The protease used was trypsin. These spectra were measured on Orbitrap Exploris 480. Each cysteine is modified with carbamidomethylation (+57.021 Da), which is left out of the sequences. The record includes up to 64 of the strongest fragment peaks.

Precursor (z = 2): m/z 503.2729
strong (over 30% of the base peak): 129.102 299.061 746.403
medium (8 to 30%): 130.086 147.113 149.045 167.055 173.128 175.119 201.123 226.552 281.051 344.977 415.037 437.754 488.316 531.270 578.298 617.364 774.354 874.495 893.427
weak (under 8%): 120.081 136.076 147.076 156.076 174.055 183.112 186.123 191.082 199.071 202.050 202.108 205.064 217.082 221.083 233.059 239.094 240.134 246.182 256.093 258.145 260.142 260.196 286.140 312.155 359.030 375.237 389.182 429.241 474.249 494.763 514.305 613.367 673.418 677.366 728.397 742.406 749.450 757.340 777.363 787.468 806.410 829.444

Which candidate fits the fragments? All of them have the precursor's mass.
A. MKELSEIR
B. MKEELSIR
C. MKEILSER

Result: B, MKEELSIR.

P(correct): 0.99
Explained peaks:
y1+: 175.12
y3+: 375.24
y4+: 488.32
y5+: 617.36
y6+: 746.40
y7+: 874.50
y7++: 437.75
b2+: 260.14
b3+: 389.18
y6-H2O+: 728.40
y7-NH3++: 429.24
parent-NH3++: 494.76